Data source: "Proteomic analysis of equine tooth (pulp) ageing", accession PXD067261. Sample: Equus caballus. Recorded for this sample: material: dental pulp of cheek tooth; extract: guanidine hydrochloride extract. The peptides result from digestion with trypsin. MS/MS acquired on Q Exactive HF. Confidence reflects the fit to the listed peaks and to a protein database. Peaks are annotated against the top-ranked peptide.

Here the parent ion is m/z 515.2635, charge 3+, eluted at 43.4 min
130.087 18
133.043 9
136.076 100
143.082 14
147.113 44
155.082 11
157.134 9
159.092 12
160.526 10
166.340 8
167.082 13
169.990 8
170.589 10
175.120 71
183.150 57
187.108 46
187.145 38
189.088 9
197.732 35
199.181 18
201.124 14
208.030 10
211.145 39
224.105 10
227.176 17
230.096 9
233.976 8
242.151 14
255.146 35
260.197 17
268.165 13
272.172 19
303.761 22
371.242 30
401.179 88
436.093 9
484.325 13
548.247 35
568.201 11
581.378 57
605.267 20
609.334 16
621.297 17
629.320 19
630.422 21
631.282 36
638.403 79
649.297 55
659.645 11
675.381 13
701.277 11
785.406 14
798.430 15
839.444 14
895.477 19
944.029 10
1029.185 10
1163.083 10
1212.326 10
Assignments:
| m/z | ion |
|---|---|
| 175.120 | y1+ |
| 272.172 | y2+ |
| 371.242 | y3+ |
| 484.325 | y4+ |
| 581.378 | y5+ |
| 638.403 | y6+ |
| 798.430 | y7+ |
| 895.477 | y8+ |
| 401.179 | b3+ |
| 548.247 | b4+ |
| 649.297 | b5+ |
| 255.146 | y2-NH3+ |
| 631.282 | b5-H2O+ |
| 621.297 | a5+ |
| 155.082 | int GP |
| 183.150 | int PI-CO |
| 211.145 | int PI |
| 268.165 | int GPI |
| 133.043 | C(cam) immonium |
Potential peptides:
#1 REDFTPC[Carbamidomethyl]GPIVPR [0.99]
Modified residues: carbamidomethylation on C7; Molecular formula: C67H106N20O20S; Mass error: +4.8 ppm; Bonds covered: 10 of 12; Protein: Peptidoglycan-recognition protein (LOC100071074, F6QB61); Taxon: Equus caballus; Observed mass: 1542.769 Da; Peptide ends: one end was not made by the enzyme; Residues whose order the peaks leave open: R1-D3